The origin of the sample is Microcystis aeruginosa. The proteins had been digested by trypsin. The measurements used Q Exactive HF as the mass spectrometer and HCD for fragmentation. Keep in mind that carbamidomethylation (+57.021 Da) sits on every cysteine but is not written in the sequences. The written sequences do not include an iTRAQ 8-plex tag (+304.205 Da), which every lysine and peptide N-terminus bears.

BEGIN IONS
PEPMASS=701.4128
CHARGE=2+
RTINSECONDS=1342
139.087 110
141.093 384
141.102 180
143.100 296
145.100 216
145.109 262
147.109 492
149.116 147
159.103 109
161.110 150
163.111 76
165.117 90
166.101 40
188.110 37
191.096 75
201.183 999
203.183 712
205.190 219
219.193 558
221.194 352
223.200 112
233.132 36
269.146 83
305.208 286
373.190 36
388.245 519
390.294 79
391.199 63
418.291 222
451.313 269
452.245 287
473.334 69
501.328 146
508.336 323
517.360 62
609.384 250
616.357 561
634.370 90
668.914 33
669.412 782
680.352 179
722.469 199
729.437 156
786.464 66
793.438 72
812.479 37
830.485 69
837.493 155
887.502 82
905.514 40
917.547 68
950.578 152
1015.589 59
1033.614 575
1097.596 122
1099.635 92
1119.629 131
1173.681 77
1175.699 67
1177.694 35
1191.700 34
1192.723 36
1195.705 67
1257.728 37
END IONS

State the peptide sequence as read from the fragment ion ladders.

The precursor has m/z 701.4128 and charge 2+, which gives a neutral mass of 1400.811 Da.

y-ion series, C-terminus onward, starting at 19.018 (water plus a proton):
y1 451.313: +432.295 = K(+304.21)
y2 508.336: +57.023 = G
y3 609.384: +101.048 = T
y4 722.469: +113.085 = L/I
y5 837.493: +115.024 = D
y6 950.578: +113.085 = L/I
Spacing between the final y ion and MH+: 451.24 = M(+15.99) with the terminal +304.21

Starting from a proton (1.007), the b series reads from the N-terminus:
b1 452.245: +451.238 = M(+15.99) with the terminal +304.21
b3 680.352: +228.107 = a gap that fits D + L/I, or E + V, or M + P (order open)
b4 793.438: +113.086 = L/I
From the end of the b ladder to the whole peptide (MH+, less water): 590.37 = residues left unassigned

The peptide M(ox)LDLTGK is the match, with a theoretical mass of 1400.816 Da. Note that the steps do not separate L from I.

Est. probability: 99%
Peak labels:
305.208  cleaved tag
451.313  y(1)
452.245  b(1)
501.328  b(2)-64
508.336  y(2)
609.384  y(3)
616.357  b(3)-64
669.412  precursor-64(2+)
680.352  b(3)
722.469  y(4)
729.437  b(4)-64
793.438  b(4)
830.485  b(5)-64
837.493  y(5)
950.578  y(6)